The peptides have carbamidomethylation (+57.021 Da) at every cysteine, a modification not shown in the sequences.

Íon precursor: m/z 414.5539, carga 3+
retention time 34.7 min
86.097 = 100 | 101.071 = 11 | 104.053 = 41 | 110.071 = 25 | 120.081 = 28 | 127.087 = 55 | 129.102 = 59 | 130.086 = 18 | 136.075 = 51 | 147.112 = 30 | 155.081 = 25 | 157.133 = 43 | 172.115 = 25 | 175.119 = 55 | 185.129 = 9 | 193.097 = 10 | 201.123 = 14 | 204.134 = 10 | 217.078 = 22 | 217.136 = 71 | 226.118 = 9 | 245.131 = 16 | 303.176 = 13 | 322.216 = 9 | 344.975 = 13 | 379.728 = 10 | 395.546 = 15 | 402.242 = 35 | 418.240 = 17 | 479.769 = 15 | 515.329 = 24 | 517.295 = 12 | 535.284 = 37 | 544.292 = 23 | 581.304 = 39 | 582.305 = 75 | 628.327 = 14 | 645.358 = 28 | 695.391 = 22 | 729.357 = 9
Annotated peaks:
86.097: immonium L/I
101.071: immonium Q
127.087: a2+
155.081: b2+
175.119: y1+
303.176: y2+
322.216: y5++
379.728: y6++
395.546: y10+++
402.242: y3+
479.769: y8++
515.329: y4+
535.284: y9-H2O++
544.292: y9++
Peptide matches:
  GPEEADKLVQR (confident)
Chemical formula: C52H88N16O19
Theoretical neutral mass: 1240.6412 Da
Precursor error: -1.0 ppm
Bonds covered: 9 of 10
Order not shown by the fragments: E4-A5

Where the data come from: Digestion protease: trypsin. The instrument in this experiment was Q Exactive HF-X; ions were fragmented by HCD.